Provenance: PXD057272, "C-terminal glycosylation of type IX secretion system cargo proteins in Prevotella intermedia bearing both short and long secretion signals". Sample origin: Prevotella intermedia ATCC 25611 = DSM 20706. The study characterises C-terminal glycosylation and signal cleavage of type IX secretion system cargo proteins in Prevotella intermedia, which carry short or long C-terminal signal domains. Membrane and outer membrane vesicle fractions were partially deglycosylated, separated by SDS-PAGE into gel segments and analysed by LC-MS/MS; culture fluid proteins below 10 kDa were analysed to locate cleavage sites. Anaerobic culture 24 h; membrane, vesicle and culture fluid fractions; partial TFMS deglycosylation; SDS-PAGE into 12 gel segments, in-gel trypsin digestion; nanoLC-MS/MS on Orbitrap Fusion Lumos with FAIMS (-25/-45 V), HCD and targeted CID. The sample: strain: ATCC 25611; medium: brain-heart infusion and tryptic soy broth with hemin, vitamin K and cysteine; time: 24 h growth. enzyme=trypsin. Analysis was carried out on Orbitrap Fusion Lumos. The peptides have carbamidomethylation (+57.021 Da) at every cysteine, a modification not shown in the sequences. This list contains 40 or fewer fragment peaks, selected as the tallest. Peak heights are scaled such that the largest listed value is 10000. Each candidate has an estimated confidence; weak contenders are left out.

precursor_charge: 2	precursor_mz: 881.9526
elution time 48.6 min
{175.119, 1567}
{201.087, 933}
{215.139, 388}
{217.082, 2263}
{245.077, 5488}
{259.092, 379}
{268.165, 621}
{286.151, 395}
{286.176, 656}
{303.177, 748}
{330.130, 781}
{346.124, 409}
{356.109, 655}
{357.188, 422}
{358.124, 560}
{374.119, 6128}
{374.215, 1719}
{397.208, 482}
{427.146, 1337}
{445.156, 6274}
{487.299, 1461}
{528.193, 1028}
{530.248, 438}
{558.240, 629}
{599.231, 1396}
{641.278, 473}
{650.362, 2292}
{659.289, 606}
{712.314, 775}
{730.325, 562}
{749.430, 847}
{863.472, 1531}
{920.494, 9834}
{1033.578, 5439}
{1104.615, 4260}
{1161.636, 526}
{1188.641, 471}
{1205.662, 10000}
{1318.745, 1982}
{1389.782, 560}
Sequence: DEEAITALGNVYLAQR (secure)
Chemical formula: C76H123N21O27
Calculated monoisotopic mass: 1761.8897 Da
Residues whose order the peaks leave open: D1-E2
Annotated peaks: y11+ (1205.662), y8+ (920.494), b4+ (445.156), b3+ (374.119), b2+ (245.077), y9+ (1033.578), y10+ (1104.615), y5+ (650.362), a2+ (217.082), y12+ (1318.745), y3+ (374.215), y1+ (175.119), y7+ (863.472), y4+ (487.299), b4-H2O+ (427.146), internal-EA (201.087), y6+ (749.430), internal-EEA (330.130), b7-H2O+ (712.314), y2+ (303.177), internal-AIT (286.176), b3-H2O+ (356.109), b5+ (558.240), internal-AIT-H2O (268.165), b6+ (659.289), b7+ (730.325), y13+ (1389.782), b6-H2O+ (641.278), y11-NH3+ (1188.641), a5+ (530.248), y3-NH3+ (357.188), a3+ (346.124), y2-NH3+ (286.151), internal-IT (215.139), internal-EE (259.092)